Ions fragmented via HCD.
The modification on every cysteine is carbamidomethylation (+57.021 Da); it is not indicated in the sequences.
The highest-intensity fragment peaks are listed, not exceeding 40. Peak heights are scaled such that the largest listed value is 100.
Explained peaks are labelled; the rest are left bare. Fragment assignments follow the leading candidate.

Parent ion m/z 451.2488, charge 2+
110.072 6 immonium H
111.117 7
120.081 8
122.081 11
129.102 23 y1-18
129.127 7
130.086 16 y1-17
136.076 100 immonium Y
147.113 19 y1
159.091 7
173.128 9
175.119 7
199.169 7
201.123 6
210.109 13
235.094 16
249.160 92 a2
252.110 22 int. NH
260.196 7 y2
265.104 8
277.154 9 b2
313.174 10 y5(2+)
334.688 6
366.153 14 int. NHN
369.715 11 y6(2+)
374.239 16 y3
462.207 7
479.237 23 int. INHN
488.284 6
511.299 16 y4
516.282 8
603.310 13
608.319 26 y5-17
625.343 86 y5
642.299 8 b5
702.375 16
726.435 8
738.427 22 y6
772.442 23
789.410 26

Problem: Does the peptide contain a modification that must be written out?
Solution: Modifications to report: none.

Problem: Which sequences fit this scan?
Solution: {"YINHNIK": "99%"}

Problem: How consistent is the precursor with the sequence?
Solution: The calculated m/z equals 451.2482; accordingly, the error equals +1.4 ppm.

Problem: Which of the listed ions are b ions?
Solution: b2 and b5.

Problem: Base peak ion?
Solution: The peak at m/z 136.076 is immonium Y: the immonium ion of tyrosine.